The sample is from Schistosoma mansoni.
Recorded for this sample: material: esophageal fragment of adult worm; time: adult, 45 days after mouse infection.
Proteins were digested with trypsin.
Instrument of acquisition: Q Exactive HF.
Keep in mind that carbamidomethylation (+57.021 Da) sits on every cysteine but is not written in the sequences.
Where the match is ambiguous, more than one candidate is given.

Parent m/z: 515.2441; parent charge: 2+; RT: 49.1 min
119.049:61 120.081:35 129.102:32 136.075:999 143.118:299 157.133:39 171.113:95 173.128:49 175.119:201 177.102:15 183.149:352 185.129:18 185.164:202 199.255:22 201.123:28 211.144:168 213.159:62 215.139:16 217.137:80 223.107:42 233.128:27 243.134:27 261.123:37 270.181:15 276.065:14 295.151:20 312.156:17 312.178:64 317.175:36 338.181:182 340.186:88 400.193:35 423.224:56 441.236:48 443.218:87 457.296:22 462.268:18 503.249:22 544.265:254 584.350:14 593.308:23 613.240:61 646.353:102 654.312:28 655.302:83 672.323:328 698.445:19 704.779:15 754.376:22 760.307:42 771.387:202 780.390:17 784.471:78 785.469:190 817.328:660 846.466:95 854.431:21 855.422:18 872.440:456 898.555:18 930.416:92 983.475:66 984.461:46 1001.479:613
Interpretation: VLGFCDYR (confidence 99%)
Elemental formula: C46H68N12O13S
Explained intensity: 35%
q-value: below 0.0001
Stretches of unproven order: C5-D6
Ions assigned: Y immonium = 136.075, y6 = 817.328, a2 = 185.164, y1 = 175.119, y2 = 338.181, y7 = 930.416, b2 = 213.159, y4 = 613.240, y5 = 760.307, F immonium = 120.081, b3 = 270.181
Probable second peptide in the scan: GLYPLETVQTMHR [z=3] - b2 = 171.113, y2 = 312.178, y3 = 443.218, y4 = 544.265, y5 = 672.323, y6 = 771.387, y7 = 872.440, y8 = 1001.479